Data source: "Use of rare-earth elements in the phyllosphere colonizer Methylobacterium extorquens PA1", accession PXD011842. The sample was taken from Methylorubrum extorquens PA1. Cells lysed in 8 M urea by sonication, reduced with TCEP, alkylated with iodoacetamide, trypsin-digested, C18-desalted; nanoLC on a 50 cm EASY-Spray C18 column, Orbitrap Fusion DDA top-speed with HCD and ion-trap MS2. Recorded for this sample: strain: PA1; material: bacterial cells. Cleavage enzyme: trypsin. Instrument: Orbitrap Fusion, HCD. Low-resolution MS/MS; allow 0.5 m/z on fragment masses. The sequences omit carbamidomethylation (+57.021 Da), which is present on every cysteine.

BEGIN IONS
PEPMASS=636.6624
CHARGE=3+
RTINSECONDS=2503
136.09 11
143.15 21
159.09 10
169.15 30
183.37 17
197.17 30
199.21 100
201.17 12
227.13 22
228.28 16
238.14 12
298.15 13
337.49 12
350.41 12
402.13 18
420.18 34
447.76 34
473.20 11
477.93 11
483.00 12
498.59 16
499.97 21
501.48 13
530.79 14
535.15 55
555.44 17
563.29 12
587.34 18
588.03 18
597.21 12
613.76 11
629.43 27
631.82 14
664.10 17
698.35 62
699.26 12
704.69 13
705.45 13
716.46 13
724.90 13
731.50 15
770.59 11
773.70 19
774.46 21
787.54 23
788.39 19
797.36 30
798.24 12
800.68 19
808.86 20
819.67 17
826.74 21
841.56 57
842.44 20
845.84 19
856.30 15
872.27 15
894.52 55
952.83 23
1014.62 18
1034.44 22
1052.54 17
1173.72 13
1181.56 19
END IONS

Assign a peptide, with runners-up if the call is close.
{"LIASDKVEGTPVYDSTGR": "99%"}

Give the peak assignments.
- y(4), 420.18
- y(5), 535.15
- y(6), 698.35
- y(7), 797.36
- y(8), 894.52
- y(8) 2+, 447.76
- y(10), 1052.54
- y(11), 1181.56
- y(13) 2+, 704.69
- y(16) 2+, 841.56
- b(2), 227.13
- b(3), 298.15
- b(8), 856.30
- b(10), 1014.62
- y(4)-H2O, 402.13
- a(2), 199.21
- immonium Y, 136.09
- y(6) isotope, 699.26
- y(7) isotope, 798.24

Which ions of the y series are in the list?
y4, y5, y6, y7, y8, y10, y11, y13 and y16.

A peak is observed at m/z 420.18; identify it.
The identity of the m/z 420.18 peak is y(4): the last 4 residues (STGR), charge 1+.